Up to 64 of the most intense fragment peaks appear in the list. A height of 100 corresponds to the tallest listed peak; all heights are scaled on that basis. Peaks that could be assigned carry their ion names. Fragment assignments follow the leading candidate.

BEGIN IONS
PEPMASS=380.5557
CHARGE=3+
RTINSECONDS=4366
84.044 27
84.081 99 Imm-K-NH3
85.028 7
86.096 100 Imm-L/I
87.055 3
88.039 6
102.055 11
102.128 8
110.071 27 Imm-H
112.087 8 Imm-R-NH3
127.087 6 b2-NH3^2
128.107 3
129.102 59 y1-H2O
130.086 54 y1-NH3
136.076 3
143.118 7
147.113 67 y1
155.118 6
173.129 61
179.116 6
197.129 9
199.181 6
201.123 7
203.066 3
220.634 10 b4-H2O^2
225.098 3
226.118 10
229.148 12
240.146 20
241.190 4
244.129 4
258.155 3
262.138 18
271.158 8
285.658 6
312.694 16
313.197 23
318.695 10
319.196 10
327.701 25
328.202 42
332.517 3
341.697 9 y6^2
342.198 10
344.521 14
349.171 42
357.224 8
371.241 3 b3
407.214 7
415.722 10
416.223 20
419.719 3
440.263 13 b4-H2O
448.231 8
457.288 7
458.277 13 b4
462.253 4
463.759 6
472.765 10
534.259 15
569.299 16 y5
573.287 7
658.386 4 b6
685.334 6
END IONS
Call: RITSISHPTK
Estimated confidence: strong
PTMs: none
Elemental formula: C49H86N16O15
Theoretical neutral mass: 1138.6459 Da
Matched intensity: 46%
Bonds covered: 5 of 9
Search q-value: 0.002
Taxon: Helicobacter pylori
Observed mass: 1138.645 Da
Residues the ladder does not order: R1-T3, H7-T9

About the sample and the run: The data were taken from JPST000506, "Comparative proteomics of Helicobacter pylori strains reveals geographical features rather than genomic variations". Sample details: organism: Helicobacter pylori. Enzymatic digestion was performed using trypsin.